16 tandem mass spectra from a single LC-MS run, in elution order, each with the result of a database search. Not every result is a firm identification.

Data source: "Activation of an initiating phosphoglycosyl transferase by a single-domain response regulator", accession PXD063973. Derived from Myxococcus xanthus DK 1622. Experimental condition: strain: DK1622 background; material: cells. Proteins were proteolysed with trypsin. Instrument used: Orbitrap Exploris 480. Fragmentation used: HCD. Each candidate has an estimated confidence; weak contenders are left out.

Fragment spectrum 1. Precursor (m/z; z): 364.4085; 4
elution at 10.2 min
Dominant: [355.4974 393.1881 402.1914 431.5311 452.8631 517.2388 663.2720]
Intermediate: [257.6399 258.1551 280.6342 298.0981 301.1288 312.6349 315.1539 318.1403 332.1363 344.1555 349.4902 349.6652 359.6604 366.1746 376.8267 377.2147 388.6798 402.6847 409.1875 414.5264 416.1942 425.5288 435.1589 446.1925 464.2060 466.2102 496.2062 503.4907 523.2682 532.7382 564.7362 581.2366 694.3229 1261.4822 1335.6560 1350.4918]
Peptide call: YHM(+15.99)GFSSDHTTR - strong, 90%
Mods: oxidation on M3
Molecular formula: C61H87N19O21S
Identified fragments:
* 402.1914 = y7++
* 258.1551 = y2-H2O
* 315.1539 = y5++
* 349.6652 = y6-H2O++
* 257.6399 = y4++
* 377.2147 = y3
* 301.1288 = b2
Another precursor seems to contribute: TDLHC(+57.02)HLDGSM(+15.99)R (4+, m/z 365.16): y3 409.1875, y4 466.2102, y5 581.2366, y6 694.3229

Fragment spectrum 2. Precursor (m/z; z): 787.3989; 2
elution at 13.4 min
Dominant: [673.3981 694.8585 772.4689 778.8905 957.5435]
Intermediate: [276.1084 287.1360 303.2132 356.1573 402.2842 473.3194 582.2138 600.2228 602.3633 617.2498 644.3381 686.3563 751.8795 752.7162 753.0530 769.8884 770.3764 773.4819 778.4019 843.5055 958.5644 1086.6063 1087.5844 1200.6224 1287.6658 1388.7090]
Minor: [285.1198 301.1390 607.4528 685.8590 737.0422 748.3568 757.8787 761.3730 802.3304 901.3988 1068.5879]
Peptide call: ANTSNENAVAEAVKR - very strong, 99%
Mods: none
Molecular formula: C63H108N22O25
Identified fragments:
* 778.8905 = precursor-NH3++
* 957.5435 = y9
* 673.3981 = y6
* 772.4689 = y7
* 694.8585 = y13++
* 778.4019 = precursor-H2O++
* 843.5055 = y8
* 1200.6224 = y11
* 1287.6658 = y12
* 644.3381 = y12++
* 473.3194 = y4
* 602.3633 = y5
* 287.1360 = b3
* 617.2498 = b6
* 1388.7090 = y13
* 303.2132 = y2
* 686.3563 = y13-NH3++
* 402.2842 = y3
* 751.8795 = y14++
* 356.1573 = b4-H2O
* 600.2228 = b6-NH3
* 901.3988 = b9
* 802.3304 = b8
* 685.8590 = y13-H2O++
* 1068.5879 = y10-H2O

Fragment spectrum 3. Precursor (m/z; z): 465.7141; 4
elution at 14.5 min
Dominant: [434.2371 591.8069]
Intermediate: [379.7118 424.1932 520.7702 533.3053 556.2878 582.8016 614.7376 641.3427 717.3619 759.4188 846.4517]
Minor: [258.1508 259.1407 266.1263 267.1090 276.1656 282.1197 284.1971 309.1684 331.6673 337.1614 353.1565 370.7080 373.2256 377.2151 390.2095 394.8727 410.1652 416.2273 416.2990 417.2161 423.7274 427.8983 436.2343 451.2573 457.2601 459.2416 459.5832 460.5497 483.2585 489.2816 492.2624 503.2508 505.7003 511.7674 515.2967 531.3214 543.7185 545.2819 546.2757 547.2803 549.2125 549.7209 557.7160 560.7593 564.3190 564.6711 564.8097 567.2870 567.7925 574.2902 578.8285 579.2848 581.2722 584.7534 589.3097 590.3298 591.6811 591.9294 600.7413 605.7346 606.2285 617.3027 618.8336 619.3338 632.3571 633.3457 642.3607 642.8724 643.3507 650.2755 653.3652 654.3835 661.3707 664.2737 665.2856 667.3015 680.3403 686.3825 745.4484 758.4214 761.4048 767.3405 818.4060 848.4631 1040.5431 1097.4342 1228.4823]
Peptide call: MSEEEHHSFNVVGTTR - strong, 90%
Mods: none
Molecular formula: C77H118N24O28S
Identified fragments:
* 434.2371 = y4
* 614.7376 = b10++
* 533.3053 = y5
* 664.2737 = b11++
* 416.2273 = y4-H2O
* 605.7346 = b10-H2O++
* 377.2151 = y3
* 259.1407 = y2-NH3
* 606.2285 = b10-NH3++
* 515.2967 = y5-H2O
* 1228.4823 = b10
* 258.1508 = y5-H2O++
* 557.7160 = b9++
* 417.2161 = y4-NH3
* 410.1652 = b10+++
* 276.1656 = y2
Another precursor seems to contribute: LVAAGHSPMDLKR (3+, m/z 465.59): b3 284.1971, y3 416.2990, y6 759.4188, y7 846.4517

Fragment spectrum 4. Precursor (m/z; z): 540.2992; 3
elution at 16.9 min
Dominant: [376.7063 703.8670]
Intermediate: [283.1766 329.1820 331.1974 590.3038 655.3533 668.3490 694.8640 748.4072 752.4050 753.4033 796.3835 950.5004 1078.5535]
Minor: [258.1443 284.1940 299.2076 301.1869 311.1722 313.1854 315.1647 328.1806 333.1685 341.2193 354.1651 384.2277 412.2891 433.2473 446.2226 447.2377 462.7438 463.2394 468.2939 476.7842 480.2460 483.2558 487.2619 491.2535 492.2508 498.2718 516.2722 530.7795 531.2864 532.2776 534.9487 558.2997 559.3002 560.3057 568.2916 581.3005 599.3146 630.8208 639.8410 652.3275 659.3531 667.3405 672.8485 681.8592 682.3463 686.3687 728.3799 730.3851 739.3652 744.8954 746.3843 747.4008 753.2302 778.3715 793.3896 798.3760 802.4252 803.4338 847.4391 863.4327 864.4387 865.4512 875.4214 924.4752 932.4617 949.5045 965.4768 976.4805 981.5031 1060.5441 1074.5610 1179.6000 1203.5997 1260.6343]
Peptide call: LVAGVTPGKGGTTFEGK - very strong, 99%
Mods: none
Molecular formula: C72H119N19O23
Identified fragments:
* 703.8670 = y15++
* 1078.5535 = y11
* 590.3038 = y12++
* 753.4033 = y16++
* 668.3490 = y14++
* 329.1820 = int AGVT
* 796.3835 = y8
* 283.1766 = int PGK
* 694.8640 = y15-H2O++
* 981.5031 = y10
* 258.1443 = int GVT
* 1179.6000 = y12
* 530.7795 = y11-H2O++
* 491.2535 = y10++
* 315.1647 = y3-H2O
* 739.3652 = y7
* 480.2460 = y4
* 924.4752 = y9
* 284.1940 = b3
* 341.2193 = b4
* 1060.5441 = y11-H2O
* 462.7438 = y9++
* 639.8410 = y13++
* 682.3463 = y6
* 778.3715 = y8-H2O
* 384.2277 = int TPGK
* 728.3799 = b16-NH3++
* 744.8954 = y16-NH3++
Another precursor seems to contribute: KFGSVLDPSK (2+, m/z 539.30): y3 331.1974, y4 446.2226, b7 747.4008, y9 949.5045

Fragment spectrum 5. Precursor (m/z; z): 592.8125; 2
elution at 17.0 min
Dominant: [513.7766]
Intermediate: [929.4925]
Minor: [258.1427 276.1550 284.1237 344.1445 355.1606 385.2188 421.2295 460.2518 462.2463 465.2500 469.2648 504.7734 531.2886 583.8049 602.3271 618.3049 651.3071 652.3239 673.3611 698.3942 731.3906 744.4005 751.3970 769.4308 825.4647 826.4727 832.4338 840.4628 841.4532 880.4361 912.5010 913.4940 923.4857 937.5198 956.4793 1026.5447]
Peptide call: ASPPTLNEVEK - very strong, 99%
Mods: none
Molecular formula: C51H85N13O19
Identified fragments:
* 513.7766 = y9++
* 929.4925 = y8
* 465.2500 = y8++
* 1026.5447 = y9
* 832.4338 = y7
* 504.7734 = y9-H2O++
* 276.1550 = y2
* 583.8049 = precursor-H2O++
* 258.1427 = y2-H2O
* 618.3049 = y5
* 731.3906 = y6
Another precursor seems to contribute: DMPAAPGQQLR (2+, m/z 592.30): y6 698.3942, y7 769.4308, y8 840.4628, y9 937.5198

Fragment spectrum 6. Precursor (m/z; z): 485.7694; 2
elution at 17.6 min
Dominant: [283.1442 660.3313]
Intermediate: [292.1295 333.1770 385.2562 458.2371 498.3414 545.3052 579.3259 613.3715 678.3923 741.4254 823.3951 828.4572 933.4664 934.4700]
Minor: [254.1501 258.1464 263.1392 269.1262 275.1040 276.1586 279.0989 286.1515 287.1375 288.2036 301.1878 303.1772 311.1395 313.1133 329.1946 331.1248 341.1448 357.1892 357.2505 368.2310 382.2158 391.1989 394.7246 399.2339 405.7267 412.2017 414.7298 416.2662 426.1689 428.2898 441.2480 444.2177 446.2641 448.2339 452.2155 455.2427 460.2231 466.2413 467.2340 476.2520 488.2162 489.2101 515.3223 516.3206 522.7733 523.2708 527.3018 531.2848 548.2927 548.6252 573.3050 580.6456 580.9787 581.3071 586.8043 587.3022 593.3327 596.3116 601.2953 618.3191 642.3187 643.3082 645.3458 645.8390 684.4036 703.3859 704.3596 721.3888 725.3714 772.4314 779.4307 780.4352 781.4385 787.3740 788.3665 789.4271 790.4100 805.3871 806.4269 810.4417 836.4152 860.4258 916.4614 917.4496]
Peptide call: AASGADIPLR - very strong, 99%
Mods: none
Molecular formula: C41H71N13O14
Identified fragments:
* 828.4572 = y8
* 385.2562 = y3
* 741.4254 = y7
* 613.3715 = y5
* 498.3414 = y4
* 684.4036 = y6
* 441.2480 = y9-H2O++
* 269.1262 = b4-H2O
* 405.7267 = y8-H2O++
* 414.7298 = y8++
* 288.2036 = y2
* 368.2310 = y3-NH3
* 810.4417 = y8-H2O
* 287.1375 = b4
Another precursor seems to contribute: YVEKPDQFIGEK (3+, m/z 484.92): b2 263.1392, y3 333.1770, y4 446.2641, y5 593.3327, y6 721.3888, y7 836.4152, y8 933.4664

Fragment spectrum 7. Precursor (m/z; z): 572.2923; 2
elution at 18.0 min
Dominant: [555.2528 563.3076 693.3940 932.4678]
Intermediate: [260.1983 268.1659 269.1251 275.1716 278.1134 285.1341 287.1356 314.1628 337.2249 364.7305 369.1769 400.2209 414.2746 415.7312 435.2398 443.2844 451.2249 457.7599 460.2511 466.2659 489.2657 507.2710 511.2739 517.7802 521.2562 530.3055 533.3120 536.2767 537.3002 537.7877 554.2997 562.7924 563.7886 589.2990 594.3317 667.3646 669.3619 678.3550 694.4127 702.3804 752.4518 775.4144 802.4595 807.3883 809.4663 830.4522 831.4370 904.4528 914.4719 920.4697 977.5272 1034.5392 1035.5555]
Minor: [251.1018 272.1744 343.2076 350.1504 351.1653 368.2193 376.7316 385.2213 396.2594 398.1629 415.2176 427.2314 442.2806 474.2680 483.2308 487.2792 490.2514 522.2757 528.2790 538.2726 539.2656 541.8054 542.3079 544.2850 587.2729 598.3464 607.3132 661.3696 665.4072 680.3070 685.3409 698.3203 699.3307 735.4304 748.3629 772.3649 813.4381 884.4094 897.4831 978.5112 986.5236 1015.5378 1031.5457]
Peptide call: (-17.03)-QKENQSWLK - strong, 90%
Mods: cyclisation to pyroglutamate on the N-terminus
Molecular formula: C51H78N14O16
Identified fragments:
* 563.7886 = precursor-NH3++
* 904.4528 = y7
* 775.4144 = y6
* 533.3120 = y4
* 260.1983 = y2
* 369.1769 = b3
* 661.3696 = y5
* 351.1653 = b3-H2O
* 1015.5378 = y8-NH3
* 698.3203 = b6
* 680.3070 = b6-H2O

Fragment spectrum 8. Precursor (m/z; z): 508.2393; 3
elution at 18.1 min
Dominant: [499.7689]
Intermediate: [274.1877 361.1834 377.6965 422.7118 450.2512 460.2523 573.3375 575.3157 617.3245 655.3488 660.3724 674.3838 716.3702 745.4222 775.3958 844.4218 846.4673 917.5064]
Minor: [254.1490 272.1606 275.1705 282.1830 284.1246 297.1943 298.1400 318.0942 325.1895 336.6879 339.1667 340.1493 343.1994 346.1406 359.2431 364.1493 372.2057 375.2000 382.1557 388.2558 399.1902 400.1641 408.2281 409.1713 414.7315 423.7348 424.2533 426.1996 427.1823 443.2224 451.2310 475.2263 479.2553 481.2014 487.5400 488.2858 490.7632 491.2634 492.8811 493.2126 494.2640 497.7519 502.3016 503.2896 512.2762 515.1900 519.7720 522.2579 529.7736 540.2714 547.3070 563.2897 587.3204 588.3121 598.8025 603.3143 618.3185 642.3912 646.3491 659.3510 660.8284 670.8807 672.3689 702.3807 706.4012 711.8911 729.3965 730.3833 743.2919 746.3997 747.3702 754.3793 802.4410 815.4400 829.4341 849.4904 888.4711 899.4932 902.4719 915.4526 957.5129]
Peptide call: SDDFTLPEDKAER - strong, 90%
Mods: none
Molecular formula: C64H99N17O26
Identified fragments:
* 844.4218 = y7
* 422.7118 = y7++
* 318.0942 = b3
* 375.2000 = y3
* 660.8284 = y11++
* 618.3185 = y5
* 479.2553 = y8++
* 603.3143 = y10++
* 503.2896 = y4
* 747.3702 = y6
* 529.7736 = y9++
* 957.5129 = y8
Another precursor seems to contribute: VATAVSELAR (2+, m/z 508.79): b3 272.1606, b4 343.1994, y3 359.2431, y4 488.2858, y5 575.3157, y6 674.3838, y7 745.4222, y8 846.4673, y9 917.5064

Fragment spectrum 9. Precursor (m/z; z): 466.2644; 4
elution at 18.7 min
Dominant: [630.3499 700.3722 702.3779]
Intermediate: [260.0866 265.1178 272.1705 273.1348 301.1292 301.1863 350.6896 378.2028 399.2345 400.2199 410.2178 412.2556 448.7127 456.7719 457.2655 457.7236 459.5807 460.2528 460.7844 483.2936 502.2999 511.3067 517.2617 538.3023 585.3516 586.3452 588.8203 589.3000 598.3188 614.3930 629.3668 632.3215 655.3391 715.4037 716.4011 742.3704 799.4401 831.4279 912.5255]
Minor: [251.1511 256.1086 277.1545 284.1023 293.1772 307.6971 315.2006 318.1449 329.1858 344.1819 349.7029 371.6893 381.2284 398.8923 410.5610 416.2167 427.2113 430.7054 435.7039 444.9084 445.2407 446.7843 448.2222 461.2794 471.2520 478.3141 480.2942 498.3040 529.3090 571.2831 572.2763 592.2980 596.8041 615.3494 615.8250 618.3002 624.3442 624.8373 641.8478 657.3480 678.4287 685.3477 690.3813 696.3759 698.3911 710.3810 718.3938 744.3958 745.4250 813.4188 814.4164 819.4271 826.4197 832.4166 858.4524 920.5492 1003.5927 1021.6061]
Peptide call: VKHLVTLETVSGDAPAPK - very strong, 99%
Mods: none
Molecular formula: C83H140N22O26
Identified fragments:
* 742.3704 = y8
* 412.2556 = y4
* 655.3391 = y7
* 502.2999 = b9-H2O++
* 511.3067 = b9++
* 483.2936 = y5
* 598.3188 = y6
* 460.7844 = b8++
* 624.3442 = b12-NH3++
* 920.5492 = b8
* 315.2006 = y3
* 371.6893 = y8++
* 461.2794 = b4-NH3
* 678.4287 = b6
* 478.3141 = b4
* 1003.5927 = b9-H2O
* 1021.6061 = b9
* 690.3813 = b13++

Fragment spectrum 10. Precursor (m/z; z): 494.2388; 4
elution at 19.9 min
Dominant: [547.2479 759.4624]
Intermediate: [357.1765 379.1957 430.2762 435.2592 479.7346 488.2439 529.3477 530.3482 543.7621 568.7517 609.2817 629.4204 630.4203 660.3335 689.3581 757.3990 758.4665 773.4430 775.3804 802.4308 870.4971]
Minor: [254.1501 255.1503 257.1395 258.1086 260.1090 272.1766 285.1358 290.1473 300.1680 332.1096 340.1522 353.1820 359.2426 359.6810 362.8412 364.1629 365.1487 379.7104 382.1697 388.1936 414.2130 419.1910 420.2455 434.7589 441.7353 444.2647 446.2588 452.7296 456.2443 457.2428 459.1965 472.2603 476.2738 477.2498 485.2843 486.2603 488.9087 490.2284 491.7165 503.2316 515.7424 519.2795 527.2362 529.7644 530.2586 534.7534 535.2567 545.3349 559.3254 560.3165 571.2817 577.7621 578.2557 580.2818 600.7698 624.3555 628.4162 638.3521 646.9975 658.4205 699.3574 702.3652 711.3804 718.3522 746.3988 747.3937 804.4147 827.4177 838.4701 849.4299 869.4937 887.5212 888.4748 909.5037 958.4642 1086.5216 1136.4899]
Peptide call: AIEDVLADMQKPEPM(+15.99)DR - very weak, 35% / LNHHPVQMQMPIGAEDR isolated at M+1 - very weak, 25% / AIEDVLADM(+15.99)QKPEPMDR - very weak, 10%
Identified fragments (best match):
* 290.1473 = y2
* 958.4642 = b9
* 1086.5216 = b10
* 827.4177 = b8

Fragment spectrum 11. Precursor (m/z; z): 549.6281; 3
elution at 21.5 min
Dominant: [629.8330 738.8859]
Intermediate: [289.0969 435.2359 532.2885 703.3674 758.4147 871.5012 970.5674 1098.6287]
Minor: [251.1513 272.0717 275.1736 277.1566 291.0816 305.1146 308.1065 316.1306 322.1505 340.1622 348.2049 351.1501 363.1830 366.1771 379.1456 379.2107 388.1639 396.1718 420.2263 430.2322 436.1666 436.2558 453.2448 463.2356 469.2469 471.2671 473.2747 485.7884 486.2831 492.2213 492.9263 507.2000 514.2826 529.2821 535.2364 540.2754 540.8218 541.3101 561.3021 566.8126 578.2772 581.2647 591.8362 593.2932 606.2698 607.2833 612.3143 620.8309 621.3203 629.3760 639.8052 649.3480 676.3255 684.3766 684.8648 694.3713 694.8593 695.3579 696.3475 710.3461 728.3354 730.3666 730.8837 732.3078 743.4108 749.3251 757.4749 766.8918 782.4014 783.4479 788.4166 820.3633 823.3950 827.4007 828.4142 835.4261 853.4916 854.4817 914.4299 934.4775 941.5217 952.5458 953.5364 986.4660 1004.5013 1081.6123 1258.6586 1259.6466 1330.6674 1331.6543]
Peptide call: AVAFC(+57.02)QVIERPTGAK - very strong, 99%
Mods: carbamidomethylation on C5
Molecular formula: C72H119N21O21S
Identified fragments:
* 738.8859 = y13++
* 629.8330 = y11++
* 703.3674 = y12++
* 871.5012 = y8
* 970.5674 = y9
* 758.4147 = y7
* 1098.6287 = y10
* 289.0969 = int C(+57.02)Q
* 629.3760 = y6
* 469.2469 = y12+++
* 541.3101 = y10-NH3++
* 473.2747 = y5
* 379.1456 = int AFC(+57.02)
* 621.3203 = y11-NH3++
* 308.1065 = int FC(+57.02)
* 1258.6586 = y11
* 485.7884 = y9++
* 388.1639 = int C(+57.02)QV
* 436.1666 = int FC(+57.02)Q
* 507.2000 = int AFC(+57.02)Q
* 436.2558 = y8++
* 730.3666 = y13-NH3++
* 620.8309 = y11-H2O++
* 275.1736 = y3
* 788.4166 = y14++
* 695.3579 = y12-NH3++ isotope
* 854.4817 = y8-NH3
* 535.2364 = int FC(+57.02)QV
* 694.8593 = y12-NH3++
* 953.5364 = y9-NH3
* 492.9263 = y13+++
* 853.4916 = y8-H2O
Another precursor seems to contribute: SHGVAEFVAQEEMGR (3+, m/z 549.59): y3 363.1830, y4 492.2213, b6 581.2647, b7 728.3354, y6 749.3251, y7 820.3633, b8 827.4007

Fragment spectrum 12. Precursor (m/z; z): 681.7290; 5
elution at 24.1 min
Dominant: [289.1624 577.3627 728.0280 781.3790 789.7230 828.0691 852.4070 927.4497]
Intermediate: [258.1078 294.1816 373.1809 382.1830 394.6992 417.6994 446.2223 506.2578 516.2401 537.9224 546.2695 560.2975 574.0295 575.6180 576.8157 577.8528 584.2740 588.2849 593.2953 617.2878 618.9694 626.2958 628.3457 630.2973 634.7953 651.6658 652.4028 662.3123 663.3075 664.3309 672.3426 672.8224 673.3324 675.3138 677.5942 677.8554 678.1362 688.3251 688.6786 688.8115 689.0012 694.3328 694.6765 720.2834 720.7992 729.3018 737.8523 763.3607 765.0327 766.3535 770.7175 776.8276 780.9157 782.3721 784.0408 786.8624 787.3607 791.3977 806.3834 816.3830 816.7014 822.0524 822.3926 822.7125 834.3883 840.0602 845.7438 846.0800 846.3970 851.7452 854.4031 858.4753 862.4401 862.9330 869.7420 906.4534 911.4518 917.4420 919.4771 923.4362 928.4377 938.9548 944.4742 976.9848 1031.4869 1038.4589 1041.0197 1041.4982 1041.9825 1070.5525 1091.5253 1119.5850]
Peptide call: KSETFSTAADGQTQVEIHVLQGEREMAGDNR - very strong, 99%
Mods: none
Molecular formula: C140H226N44O53S
Identified fragments:
* 852.4070 = b8
* 728.0280 = y19+++
* 289.1624 = y2
* 828.0691 = y22+++
* 789.7230 = y21+++
* 927.4497 = y16++
* 781.3790 = b7
* 806.3834 = y14++
* 688.3251 = y12++
* 763.3607 = b7-H2O
* 976.9848 = y17++
* 862.9330 = y15++
* 851.7452 = y23+++
* 593.2953 = b5
* 678.1362 = precursor-H2O^5
* 651.6658 = y17+++
* 737.8523 = y13++
* 417.6994 = b8-H2O++
* 854.4031 = y15-NH3++
* 923.4362 = b9
* 694.3328 = y18+++
* 382.1830 = b7-H2O++
* 575.6180 = y15+++
* 1091.5253 = y19++
* 834.3883 = b8-H2O
* 1038.4589 = b10
* 662.3123 = b6-H2O
* 258.1078 = int AAD
* 663.3075 = b6-NH3
* 446.2223 = b4
* 770.7175 = y20+++
* 1041.0197 = y18++
* 537.9224 = y14+++

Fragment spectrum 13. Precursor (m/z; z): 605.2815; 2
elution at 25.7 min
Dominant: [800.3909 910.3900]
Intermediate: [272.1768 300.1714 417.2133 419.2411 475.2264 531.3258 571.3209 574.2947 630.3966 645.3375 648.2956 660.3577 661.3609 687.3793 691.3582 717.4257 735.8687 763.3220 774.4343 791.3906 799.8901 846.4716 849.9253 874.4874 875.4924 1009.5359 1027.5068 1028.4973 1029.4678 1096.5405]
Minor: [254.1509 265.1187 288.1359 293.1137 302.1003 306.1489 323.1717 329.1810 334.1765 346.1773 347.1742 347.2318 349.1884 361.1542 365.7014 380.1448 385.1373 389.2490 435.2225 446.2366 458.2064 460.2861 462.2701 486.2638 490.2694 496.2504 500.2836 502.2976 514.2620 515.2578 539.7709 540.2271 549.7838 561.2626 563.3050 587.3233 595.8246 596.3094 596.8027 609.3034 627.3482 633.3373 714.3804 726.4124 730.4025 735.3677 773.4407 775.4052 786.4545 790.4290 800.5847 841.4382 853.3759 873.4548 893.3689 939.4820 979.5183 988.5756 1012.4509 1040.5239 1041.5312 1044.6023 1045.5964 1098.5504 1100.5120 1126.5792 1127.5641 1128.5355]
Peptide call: LWFDSDAEAR - very strong, 99%
Mods: none
Molecular formula: C54H76N14O18
Identified fragments:
* 910.3900 = y8
* 272.1768 = a2
* 763.3220 = y7
* 300.1714 = b2
* 648.2956 = y6
* 419.2411 = a3
* 446.2366 = y4
* 540.2271 = y9-NH3++
* 561.2626 = y5
* 893.3689 = y8-NH3

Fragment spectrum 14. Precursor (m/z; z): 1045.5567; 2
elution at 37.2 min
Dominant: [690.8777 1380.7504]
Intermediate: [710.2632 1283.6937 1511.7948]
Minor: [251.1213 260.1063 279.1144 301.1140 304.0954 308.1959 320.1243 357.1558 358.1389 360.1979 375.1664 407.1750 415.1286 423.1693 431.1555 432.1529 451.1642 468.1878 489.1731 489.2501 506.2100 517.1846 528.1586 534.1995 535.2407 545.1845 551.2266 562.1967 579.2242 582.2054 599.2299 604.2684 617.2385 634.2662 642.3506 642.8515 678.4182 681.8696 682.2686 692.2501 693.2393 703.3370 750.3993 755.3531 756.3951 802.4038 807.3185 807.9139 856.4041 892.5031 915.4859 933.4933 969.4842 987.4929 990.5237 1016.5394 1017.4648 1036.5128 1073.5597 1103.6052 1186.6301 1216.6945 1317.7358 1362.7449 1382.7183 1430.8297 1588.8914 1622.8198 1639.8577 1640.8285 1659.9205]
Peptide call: ATEEAGTLTIIGTALIDTGSR - strong, 90%
Mods: none
Molecular formula: C88H152N24O34
Identified fragments:
* 1103.6052 = y11
* 990.5237 = y10
* 1317.7358 = y13
* 915.4859 = y9-H2O
* 1216.6945 = y12
* 1430.8297 = y14
* 1588.8914 = y16
* 987.4929 = b10
* 856.4041 = b9-H2O
* 933.4933 = y9
* 969.4842 = b10-H2O
* 535.2407 = y5
* 755.3531 = b8-H2O
* 1659.9205 = y17
Another precursor seems to contribute: GDFMQMPPLGTLVVDEQGR (2+, m/z 1045.50): b3 320.1243, y3 360.1979, b4 451.1642, b5 579.2242, y5 604.2684, y6 703.3370, b6 710.2632, y7 802.4038, b7 807.3185, y9 1016.5394, y10 1073.5597, y12 1283.6937, y13 1380.7504, y14 1511.7948

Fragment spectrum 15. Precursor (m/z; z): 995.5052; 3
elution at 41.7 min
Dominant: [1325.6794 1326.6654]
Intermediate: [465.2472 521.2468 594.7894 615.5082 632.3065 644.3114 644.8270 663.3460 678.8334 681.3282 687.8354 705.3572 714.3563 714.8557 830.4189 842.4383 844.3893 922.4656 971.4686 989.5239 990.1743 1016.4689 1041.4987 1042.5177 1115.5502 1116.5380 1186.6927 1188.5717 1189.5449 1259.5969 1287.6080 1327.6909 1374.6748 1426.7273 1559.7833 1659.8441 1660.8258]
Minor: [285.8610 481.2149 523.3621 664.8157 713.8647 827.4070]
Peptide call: AVSEGDRSPAAFVSALTPIVTAYTDGFNK - strong, 90%
Mods: none
Molecular formula: C133H206N34O44
Identified fragments:
* 1325.6794 = y12
* 594.7894 = b12++
* 1426.7273 = y13
* 678.8334 = b14-H2O++
* 1659.8441 = b17
* 830.4189 = b17++
* 1041.4987 = b11
* 714.8557 = b15-H2O++ isotope
* 714.3563 = b15-H2O++
* 465.2472 = y4
* 1188.5717 = b12
* 1016.4689 = y9
* 663.3460 = y12++
* 687.8354 = b14++
* 844.3893 = y7
* 1115.5502 = y10
* 1374.6748 = b14
* 644.3114 = b13++
* 705.3572 = y13-NH3++
* 681.3282 = y6
* 521.2468 = b11++
* 713.8647 = y13++

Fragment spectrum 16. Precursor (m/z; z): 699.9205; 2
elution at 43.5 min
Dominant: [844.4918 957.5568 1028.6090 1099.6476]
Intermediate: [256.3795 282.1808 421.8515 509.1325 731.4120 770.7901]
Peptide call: VSIAALLQDLSLR - strong, 90%
Mods: none
Molecular formula: C62H111N17O19
Identified fragments:
* 1028.6090 = y9
* 1099.6476 = y10
* 844.4918 = y7
* 957.5568 = y8
* 282.1808 = b3-H2O
* 731.4120 = y6